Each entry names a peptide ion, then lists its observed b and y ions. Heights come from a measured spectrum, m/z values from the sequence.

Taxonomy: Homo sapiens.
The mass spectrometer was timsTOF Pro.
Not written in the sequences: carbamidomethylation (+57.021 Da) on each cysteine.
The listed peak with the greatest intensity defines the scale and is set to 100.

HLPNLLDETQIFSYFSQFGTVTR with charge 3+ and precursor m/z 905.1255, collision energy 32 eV
[251.150, 37] b2
[276.167, 36] y2
[375.235, 53] y3
[476.283, 34] y4
[517.269, 85] b9^2+
[533.304, 100] y5
[575.330, 43] b5
[581.299, 49] b10^2+
[603.301, 59] y10^2+
[637.841, 68] b11^2+
[646.817, 30] y11^2+
[680.373, 42] y6
[688.414, 21] b6
[711.375, 56] b12^2+
[720.351, 55] y12^2+
[754.891, 76] b13^2+
[803.441, 40] b7
[808.431, 29] y7
[836.422, 52] b14^2+
[840.923, 50] y14^2+
[895.463, 57] y8
[909.957, 60] b15^2+
[932.484, 26] b8
[1013.481, 66] y17^2+
[1017.502, 63] b17^2+
[1033.531, 17] b9
[1042.532, 58] y9
[1161.590, 51] b10
[1205.595, 28] y10
[1219.605, 58] b21^2+
[1232.113, 51] y21^2+
[1274.674, 44] b11
[1292.627, 27] y11
[1439.695, 42] y12

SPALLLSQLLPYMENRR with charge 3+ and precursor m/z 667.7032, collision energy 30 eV
[256.129, 59] b3
[369.213, 41] b4
[482.297, 100] b5
[595.381, 79] b6
[660.348, 56] y10^2+
[703.864, 76] y11^2+
[705.346, 87] y5
[760.406, 86] y12^2+
[816.948, 82] y13^2+
[868.409, 39] y6
[873.490, 46] y14^2+
[909.009, 43] y15^2+
[965.462, 31] y7
[1078.546, 14] y8

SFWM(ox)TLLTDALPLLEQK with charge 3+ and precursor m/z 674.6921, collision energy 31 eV
[669.270, 29] b5
[727.435, 100] y6
[782.354, 92] b6
[895.438, 43] b7
[1127.631, 70] y10

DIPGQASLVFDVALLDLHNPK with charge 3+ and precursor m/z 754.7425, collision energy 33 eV
[229.118, 28] b2
[244.166, 60] y2
[326.171, 55] b3
[358.208, 11] y3
[418.735, 64] y7^2+
[475.277, 38] y8^2+
[495.267, 76] y4
[510.795, 100] y9^2+
[560.330, 57] y10^2+
[582.288, 31] b6
[608.352, 56] y5
[617.843, 54] y11^2+
[669.320, 44] b7
[691.377, 96] y12^2+
[723.378, 33] y6
[740.912, 68] y13^2+
[782.404, 32] b8
[797.454, 48] y14^2+
[836.462, 63] y7
[840.970, 52] y15^2+
[876.488, 56] y16^2+
[881.473, 28] b9
[940.517, 54] y17^2+
[949.547, 46] y8
[969.028, 93] y18^2+
[1017.555, 56] y19^2+
[1020.584, 62] y9
[1028.541, 31] b10
[1119.652, 32] y10
[1234.679, 34] y11

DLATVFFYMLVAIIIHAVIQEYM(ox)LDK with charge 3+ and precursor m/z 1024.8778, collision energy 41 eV
[300.155, 100] b3
[401.203, 52] b4
[500.271, 29] b5
[647.340, 50] b6
[993.061, 81] y17^2+
[1058.581, 44] y18^2+
[1088.512, 34] b9
[1213.647, 60] y20^2+
[1336.715, 51] y22^2+
[1362.672, 12] y11

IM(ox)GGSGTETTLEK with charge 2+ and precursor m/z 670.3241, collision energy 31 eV
[261.127, 71] b2
[276.155, 93] y2
[375.170, 52] b4
[389.239, 100] y3
[490.287, 91] y4
[591.335, 84] y5
[965.479, 54] y9
[1022.500, 90] y10
[1079.521, 52] y11
[1193.535, 62] b12

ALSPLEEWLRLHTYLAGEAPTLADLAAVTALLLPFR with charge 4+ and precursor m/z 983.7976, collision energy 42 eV
[419.240, 49] y3
[532.324, 100] y4
[611.340, 16] b6
[645.408, 59] y5
[740.383, 40] b7
[758.492, 29] y6
[829.529, 15] y7
[855.454, 27] b14^2+
[911.996, 28] b15^2+
[930.577, 30] y8
[947.515, 33] b16^2+
[976.025, 26] b17^2+
[1029.646, 14] y9
[1039.546, 13] b9
[1040.547, 20] b18^2+
[1076.065, 20] b19^2+
[1100.683, 45] y10
[1171.720, 18] y11
[1175.115, 23] b21^2+
[1231.658, 31] b22^2+
[1267.176, 24] b23^2+
[1324.690, 14] b24^2+

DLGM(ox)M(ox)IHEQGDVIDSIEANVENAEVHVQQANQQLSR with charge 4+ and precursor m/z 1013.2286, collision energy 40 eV
[503.294, 41] y4
[544.231, 63] b9^2+
[630.255, 61] b11^2+
[679.789, 38] b12^2+
[704.376, 31] y12^2+
[736.331, 55] b13^2+
[793.845, 98] b14^2+
[837.361, 100] b15^2+
[861.438, 53] y15^2+
[893.903, 22] b16^2+
[925.959, 61] y16^2+
[958.424, 30] b17^2+
[959.396, 30] b8
[1032.515, 49] y18^2+
[1068.033, 40] y19^2+
[1072.549, 32] y9
[1132.554, 35] y20^2+
[1171.618, 73] y10
[1189.096, 32] y21^2+
[1358.572, 28] b12

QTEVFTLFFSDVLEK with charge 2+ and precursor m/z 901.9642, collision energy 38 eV
[389.239, 72] y3
[458.225, 100] b4
[605.293, 51] b5
[706.341, 46] b6
[837.435, 42] y7
[984.504, 38] y8
[1198.635, 44] y10
[1345.704, 29] y11

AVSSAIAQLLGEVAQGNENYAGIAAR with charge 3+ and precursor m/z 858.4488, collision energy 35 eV
[246.156, 42] y2
[258.145, 46] b3
[317.193, 42] y3
[345.177, 23] b4
[416.214, 67] b5
[418.225, 66] y8^2+
[430.277, 21] y4
[487.299, 51] y5
[529.298, 22] b6
[539.767, 63] y10^2+
[558.336, 100] y6
[568.278, 43] y11^2+
[600.335, 53] b7
[632.307, 46] y12^2+
[667.826, 90] y13^2+
[717.360, 47] y14^2+
[721.399, 49] y7
[728.394, 38] b8
[810.392, 94] y16^2+
[835.442, 55] y8
[841.478, 10] b9
[866.934, 37] y17^2+
[923.476, 39] y18^2+
[954.562, 28] b10
[964.485, 38] y9
[987.506, 36] y19^2+
[1011.583, 26] b11
[1023.024, 44] y20^2+
[1078.528, 36] y10
[1115.085, 49] y22^2+
[1135.549, 31] y11
[1140.626, 28] b12
[1239.694, 29] b13
[1263.608, 39] y12
[1310.731, 18] b14
[1334.645, 26] y13

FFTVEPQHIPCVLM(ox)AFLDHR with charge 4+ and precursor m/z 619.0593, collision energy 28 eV
[295.144, 33] b2
[312.178, 37] y2
[396.192, 100] b3
[427.205, 59] y3
[540.289, 47] y4
[639.310, 31] y10^2+
[687.357, 22] y5
[687.836, 52] y11^2+
[728.358, 79] b12^2+
[744.379, 71] y12^2+
[758.394, 6] y6
[849.414, 41] b7
[905.430, 46] y7
[925.464, 40] y15^2+
[986.473, 36] b8
[1018.514, 28] y8
[1374.666, 24] y11

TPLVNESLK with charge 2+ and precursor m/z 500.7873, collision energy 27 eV
[347.229, 82] y3
[411.260, 50] b4
[476.271, 83] y4
[525.303, 83] b5
[590.314, 31] y5
[689.383, 82] y6
[802.467, 100] y7
[899.520, 18] y8